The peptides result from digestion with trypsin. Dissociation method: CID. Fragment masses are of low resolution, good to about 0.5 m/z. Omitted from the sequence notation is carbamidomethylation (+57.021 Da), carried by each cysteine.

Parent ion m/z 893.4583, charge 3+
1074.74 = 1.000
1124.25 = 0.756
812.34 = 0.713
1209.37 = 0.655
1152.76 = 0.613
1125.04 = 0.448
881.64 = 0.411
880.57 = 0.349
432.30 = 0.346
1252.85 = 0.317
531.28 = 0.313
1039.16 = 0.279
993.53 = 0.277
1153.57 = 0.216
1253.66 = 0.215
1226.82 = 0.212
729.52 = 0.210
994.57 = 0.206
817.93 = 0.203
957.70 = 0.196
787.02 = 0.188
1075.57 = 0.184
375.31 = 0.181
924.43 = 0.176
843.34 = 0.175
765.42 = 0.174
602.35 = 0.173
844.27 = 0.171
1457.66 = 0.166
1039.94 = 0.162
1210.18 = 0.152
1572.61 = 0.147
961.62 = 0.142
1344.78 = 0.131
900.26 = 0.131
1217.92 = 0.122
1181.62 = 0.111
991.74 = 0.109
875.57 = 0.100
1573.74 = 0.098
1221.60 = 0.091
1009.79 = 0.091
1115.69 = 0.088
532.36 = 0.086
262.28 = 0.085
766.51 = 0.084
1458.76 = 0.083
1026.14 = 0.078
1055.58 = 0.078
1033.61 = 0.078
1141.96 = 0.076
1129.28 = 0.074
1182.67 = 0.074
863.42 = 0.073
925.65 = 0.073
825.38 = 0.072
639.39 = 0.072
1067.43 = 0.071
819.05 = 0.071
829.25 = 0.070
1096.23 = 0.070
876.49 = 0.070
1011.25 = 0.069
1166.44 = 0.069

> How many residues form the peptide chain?
Number of residues: 24.

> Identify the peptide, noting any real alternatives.
  ILPEGEGEVQEYIDIIDYAVGLSR (very strong)

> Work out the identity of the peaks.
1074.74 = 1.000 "b19++"
1124.25 = 0.756 "b20++"
812.34 = 0.713 "?"
1209.37 = 0.655 "b22++"
1152.76 = 0.613 "b21++"
1125.04 = 0.448 "?"
881.64 = 0.411 "?"
880.57 = 0.349 "y8"
432.30 = 0.346 "y4"
1252.85 = 0.317 "b23++"
531.28 = 0.313 "y5"
1039.16 = 0.279 "b18++"
993.53 = 0.277 "y9"
1153.57 = 0.216 "?"
1253.66 = 0.215 "?"
1226.82 = 0.212 "y22++"
729.52 = 0.210 "b13++"
994.57 = 0.206 "y9 isotope"
817.93 = 0.203 "?"
957.70 = 0.196 "b17++"
787.02 = 0.188 "b14++"
1075.57 = 0.184 "?"
375.31 = 0.181 "y3"
924.43 = 0.176 "b9"
843.34 = 0.175 "b15++"
765.42 = 0.174 "y7"
602.35 = 0.173 "y6"
844.27 = 0.171 "?"
1457.66 = 0.166 "b13"
1039.94 = 0.162 "?"
1210.18 = 0.152 "?"
1572.61 = 0.147 "b14"
961.62 = 0.142 "?"
1344.78 = 0.131 "b12"
900.26 = 0.131 "b16++"
1217.92 = 0.122 "?"
1181.62 = 0.111 "b11"
991.74 = 0.109 "?"
875.57 = 0.100 "?"
1573.74 = 0.098 "b14 isotope"
1221.60 = 0.091 "y11"
1009.79 = 0.091 "?"
1115.69 = 0.088 "?"
532.36 = 0.086 "y5 isotope"
262.28 = 0.085 "y2"
766.51 = 0.084 "y7 isotope"
1458.76 = 0.083 "b13 isotope"
1026.14 = 0.078 "?"
1055.58 = 0.078 "?"
1033.61 = 0.078 "?"
1141.96 = 0.076 "?"
1129.28 = 0.074 "?"
1182.67 = 0.074 "b11 isotope"
863.42 = 0.073 "y8-NH3"
925.65 = 0.073 "?"
825.38 = 0.072 "b8"
639.39 = 0.072 "b6"
1067.43 = 0.071 "?"
819.05 = 0.071 "?"
829.25 = 0.070 "?"
1096.23 = 0.070 "?"
876.49 = 0.070 "?"
1011.25 = 0.069 "?"
1166.44 = 0.069 "?"

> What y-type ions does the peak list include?
y2, y3, y4, y5, y6, y7, y8, y9, y11 and y22.